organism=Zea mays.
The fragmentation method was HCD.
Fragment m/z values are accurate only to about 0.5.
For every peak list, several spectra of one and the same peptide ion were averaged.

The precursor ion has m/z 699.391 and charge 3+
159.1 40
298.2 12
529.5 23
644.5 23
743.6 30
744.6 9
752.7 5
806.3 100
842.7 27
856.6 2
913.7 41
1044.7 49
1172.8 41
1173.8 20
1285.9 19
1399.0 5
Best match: VAEWPDLLQMAVVDLIRK (prob. 0.99)
Modified residues: none; Formula: C96H158N24O26S; Calculated mass: 2095.1500 Da; Matched intensity: 96%; Residues the ladder does not order: V1-W4, P5-D6, L15-K18
Assignments: 529.5 [y4], 644.5 [y5], 743.6 [y6], 842.7 [y7], 913.7 [y8], 1044.7 [y9], 1172.8 [y10], 1285.9 [y11], 1399.0 [y12], 806.3 [y14++], 159.1 [immonium W], 744.6 [y6 isotope], 1173.8 [y10 isotope]